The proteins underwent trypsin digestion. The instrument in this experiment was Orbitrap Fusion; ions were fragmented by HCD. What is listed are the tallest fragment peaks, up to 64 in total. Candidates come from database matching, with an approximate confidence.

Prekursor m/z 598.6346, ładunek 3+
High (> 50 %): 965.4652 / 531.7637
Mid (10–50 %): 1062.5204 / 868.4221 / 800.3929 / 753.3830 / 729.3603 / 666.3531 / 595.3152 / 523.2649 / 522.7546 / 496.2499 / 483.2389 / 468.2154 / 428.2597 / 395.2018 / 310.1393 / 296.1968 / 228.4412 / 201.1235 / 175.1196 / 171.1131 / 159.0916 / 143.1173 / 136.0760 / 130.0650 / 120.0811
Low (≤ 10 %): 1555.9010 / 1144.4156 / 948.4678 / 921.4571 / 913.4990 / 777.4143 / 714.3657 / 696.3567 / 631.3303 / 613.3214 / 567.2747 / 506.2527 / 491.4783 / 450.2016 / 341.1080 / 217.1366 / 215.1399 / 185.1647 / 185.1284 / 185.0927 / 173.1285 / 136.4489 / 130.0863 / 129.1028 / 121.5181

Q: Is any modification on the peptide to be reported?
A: Yes, it is modified: deamidation on N9.

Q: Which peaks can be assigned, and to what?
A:
* 175.1196 = y1 +R
* 395.2018 = y3 +GY
* 496.2499 = y4 +T
* 595.3152 = y5 +V
* 666.3531 = y6 +A
* 753.3830 = y7 +S
* 868.4221 = y8 +N[+0.9840]
* 965.4652 = y9 +P
* 483.2389 = y9^2+
* 1062.5204 = y10 +P
* 531.7637 = y10^2+
* 201.1235 = b2 +VT
* 631.3303 = b5 +IMW
* 522.7546 = y10-H2O^2+
* 296.1968 = b3-H2O
* 613.3214 = b5-H2O
* 714.3657 = b6-H2O
* 173.1285 = a2
* 143.1173 = internal AV-CO
* 171.1131 = internal AV
* 215.1399 = internal TI
* 310.1393 = internal PPN[+0.9840]
* 567.2747 = internal PPN[+0.9840]SAV
* 136.0760 = immonium Y
* 159.0916 = immonium W

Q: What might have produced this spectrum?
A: VTIMWTPPN[+0.9840]SAVTGYR (confident)

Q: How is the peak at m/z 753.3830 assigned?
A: Assignment for m/z 753.3830: y7, i.e. the last 7 residues (SAVTGYR), charge 1+.

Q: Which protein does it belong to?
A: Fibronectin (Fn1, P04937), residues 922 to 937.